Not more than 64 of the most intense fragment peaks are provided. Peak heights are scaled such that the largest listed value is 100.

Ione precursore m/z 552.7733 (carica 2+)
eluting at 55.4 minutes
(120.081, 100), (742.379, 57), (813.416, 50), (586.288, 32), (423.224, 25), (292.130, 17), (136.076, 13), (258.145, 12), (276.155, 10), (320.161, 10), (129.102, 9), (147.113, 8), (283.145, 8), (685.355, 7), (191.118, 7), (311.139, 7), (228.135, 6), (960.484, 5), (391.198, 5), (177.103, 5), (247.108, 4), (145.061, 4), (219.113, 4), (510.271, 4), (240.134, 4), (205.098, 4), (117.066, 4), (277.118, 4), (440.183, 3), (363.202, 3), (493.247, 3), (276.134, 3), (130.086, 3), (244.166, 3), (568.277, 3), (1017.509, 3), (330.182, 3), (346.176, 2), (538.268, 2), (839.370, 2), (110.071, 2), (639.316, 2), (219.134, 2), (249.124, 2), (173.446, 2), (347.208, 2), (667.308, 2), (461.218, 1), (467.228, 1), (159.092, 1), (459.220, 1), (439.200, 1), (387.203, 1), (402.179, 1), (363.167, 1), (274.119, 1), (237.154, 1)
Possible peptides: {"SGFAGVYFEK": "99%"}
Chemical formula: C53H73N11O15 | Calculated mass: 1103.5288 Da | Error: +3.0 ppm | Share of listed intensity explained: 90% | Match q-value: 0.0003 | Observed mass: 1103.532 Da
Identified fragments: 147.113 y(1) +K; 276.155 y(2) +E; 423.224 y(3) +F; 586.288 y(4) +Y; 685.355 y(5) +V; 742.379 y(6) +G; 813.416 y(7) +A; 960.484 y(8) +F; 1017.509 y(9) +G; 145.061 b(2) +SG; 292.130 b(3) +F; 363.167 b(4) +A; 129.102 y(1)-H2O; 130.086 y(1)-NH3; 258.145 y(2)-H2O; 568.277 y(4)-H2O; 274.119 b(3)-H2O; 402.179 b(5)-H2O; 117.066 a(2); 177.103 int(GF-CO); 191.118 int(FA-CO); 205.098 int(GF); 219.113 int(FA); 228.135 int(AGV); 249.124 int(FE-CO); 276.134 int(GFA); 277.118 int(FE); 283.145 int(YF-CO); 311.139 int(YF); 320.161 int(GVY); 391.198 int(AGVY); 440.183 int(YFE); 467.228 int(GVYF); 120.081 immonium F; 136.076 immonium Y

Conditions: Species of origin: Homo sapiens. Protease: none. The instrument used was Orbitrap Fusion.